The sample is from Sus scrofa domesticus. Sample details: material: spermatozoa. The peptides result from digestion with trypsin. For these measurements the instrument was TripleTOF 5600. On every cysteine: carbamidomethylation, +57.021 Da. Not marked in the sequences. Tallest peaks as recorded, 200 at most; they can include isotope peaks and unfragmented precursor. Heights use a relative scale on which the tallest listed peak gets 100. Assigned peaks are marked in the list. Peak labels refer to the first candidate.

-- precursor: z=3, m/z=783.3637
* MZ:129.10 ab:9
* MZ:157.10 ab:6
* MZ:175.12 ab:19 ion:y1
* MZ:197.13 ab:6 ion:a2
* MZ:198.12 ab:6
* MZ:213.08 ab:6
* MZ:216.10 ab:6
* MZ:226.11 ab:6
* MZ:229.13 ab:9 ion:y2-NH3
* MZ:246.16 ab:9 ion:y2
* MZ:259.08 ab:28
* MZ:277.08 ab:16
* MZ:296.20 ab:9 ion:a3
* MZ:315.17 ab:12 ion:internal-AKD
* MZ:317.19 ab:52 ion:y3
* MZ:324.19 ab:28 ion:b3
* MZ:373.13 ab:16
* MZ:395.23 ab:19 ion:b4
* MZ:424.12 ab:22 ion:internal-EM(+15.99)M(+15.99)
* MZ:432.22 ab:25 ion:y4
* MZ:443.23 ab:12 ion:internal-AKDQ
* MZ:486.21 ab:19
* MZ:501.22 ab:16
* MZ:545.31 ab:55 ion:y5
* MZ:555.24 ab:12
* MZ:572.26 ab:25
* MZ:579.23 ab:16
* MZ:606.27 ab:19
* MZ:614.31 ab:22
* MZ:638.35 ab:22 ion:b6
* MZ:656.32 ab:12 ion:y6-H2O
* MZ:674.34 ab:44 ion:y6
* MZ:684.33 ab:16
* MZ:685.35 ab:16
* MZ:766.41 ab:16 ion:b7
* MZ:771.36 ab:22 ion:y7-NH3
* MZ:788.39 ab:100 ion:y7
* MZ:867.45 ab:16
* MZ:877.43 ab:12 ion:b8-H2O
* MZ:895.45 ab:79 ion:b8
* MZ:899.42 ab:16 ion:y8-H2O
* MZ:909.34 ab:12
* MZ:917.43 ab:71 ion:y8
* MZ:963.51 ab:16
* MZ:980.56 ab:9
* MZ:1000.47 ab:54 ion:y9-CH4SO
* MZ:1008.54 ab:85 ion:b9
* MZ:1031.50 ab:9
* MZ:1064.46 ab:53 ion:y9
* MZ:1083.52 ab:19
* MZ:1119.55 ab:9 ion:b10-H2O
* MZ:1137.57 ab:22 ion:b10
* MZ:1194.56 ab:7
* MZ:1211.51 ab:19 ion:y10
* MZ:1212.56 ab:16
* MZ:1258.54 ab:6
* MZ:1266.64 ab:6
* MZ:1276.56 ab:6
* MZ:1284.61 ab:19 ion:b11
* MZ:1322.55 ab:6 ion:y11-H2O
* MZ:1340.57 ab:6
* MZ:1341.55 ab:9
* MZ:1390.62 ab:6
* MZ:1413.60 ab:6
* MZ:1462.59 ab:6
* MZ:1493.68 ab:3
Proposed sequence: (-17.03)-QLVAKDQEIEM(+15.99)M(+15.99)ENELDAAR, probability 99%
PTMs: cyclisation to pyroglutamate on the N-terminus, oxidation on M11 and oxidation on M12; Calculated mass: 2347.0672 Da; Error: +0.9 ppm; Backbone bonds with an ion: 16 of 19; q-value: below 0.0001; Observed mass: 2347.069 Da; Order not fixed by the main ion series: Q1-V3, K5-D6